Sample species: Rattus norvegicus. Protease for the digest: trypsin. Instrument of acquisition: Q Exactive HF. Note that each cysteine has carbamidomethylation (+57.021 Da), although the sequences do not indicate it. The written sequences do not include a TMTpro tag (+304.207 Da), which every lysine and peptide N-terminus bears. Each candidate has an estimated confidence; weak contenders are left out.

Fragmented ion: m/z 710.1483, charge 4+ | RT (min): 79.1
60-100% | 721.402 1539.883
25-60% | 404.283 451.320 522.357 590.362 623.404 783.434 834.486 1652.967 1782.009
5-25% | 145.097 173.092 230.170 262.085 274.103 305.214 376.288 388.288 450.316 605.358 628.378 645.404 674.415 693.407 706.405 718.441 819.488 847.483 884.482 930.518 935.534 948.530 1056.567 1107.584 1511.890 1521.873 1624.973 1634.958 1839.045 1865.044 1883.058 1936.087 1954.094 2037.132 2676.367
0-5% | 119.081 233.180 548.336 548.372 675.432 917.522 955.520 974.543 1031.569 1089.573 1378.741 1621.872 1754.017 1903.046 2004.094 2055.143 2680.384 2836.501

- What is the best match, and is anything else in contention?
  VWMLTGDKLETATCTAK (prob. 99%)

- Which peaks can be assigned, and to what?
  145.097	int(TA-CO)
173.092	int(TA)
262.085	int(TC)
274.103	int(TGD)
305.214	whole tag
376.288	a1
404.283	b1
451.320	y1
522.357	y2
548.336	int(DK)
590.362	b2
605.358	int(GDK)
623.404	y3
675.432	int(KLE)
693.407	a3
706.405	int(TGDK)
718.441	int(GDKL)
721.402	b3
783.434	y4
834.486	b4
884.482	y5
917.522	b5-H2O
935.534	b5
955.520	y6
974.543	b6-H2O
1056.567	y7
1089.573	b7-H2O
1107.584	b7
1511.890	a8
1521.873	b8-H2O
1539.883	b8
1624.973	a9
1634.958	b9-H2O
1652.967	b9
1754.017	a10
1782.009	b10
1865.044	b11-H2O
1883.058	b11
1903.046	y12
1936.087	b12-H2O
1954.094	b12
2004.094	y13
2037.132	b13-H2O
2055.143	b13